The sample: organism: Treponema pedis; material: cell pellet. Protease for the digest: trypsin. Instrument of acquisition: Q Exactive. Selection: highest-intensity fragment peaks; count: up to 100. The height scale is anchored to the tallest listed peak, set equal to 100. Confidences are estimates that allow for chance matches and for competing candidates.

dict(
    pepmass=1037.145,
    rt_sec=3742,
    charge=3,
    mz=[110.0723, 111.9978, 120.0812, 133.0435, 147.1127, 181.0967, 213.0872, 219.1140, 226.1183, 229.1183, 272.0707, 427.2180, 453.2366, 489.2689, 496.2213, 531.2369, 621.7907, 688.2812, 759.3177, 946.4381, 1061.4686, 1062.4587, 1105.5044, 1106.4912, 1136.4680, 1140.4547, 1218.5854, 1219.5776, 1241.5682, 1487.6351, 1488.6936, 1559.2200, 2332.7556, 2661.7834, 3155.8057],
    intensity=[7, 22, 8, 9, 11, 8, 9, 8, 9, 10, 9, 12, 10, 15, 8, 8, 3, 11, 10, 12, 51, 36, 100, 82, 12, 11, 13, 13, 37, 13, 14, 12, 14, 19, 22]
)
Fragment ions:
147.1127	y1
489.2689	y5
1105.5044	y10
1218.5854	y11
946.4381	b9
1061.4686	b10
531.2369	b10++
496.2213	y9-NH3++
1241.5682	b12-H2O
213.0872	internal DP
229.1183	internal VE
427.2180	internal PTVE
688.2812	internal PDMC[+57.0215]LA
110.0723	immonium H
120.0812	immonium F
133.0435	immonium C(cam)
Peptide: TAM[+15.9949]FVHTAADPTVEC[+57.0215]LMIPDMC[+57.0215]LAAAEK
Conf.: 0.60
Alternative assignments: nothing close
Neutral mass: 3108.413 Da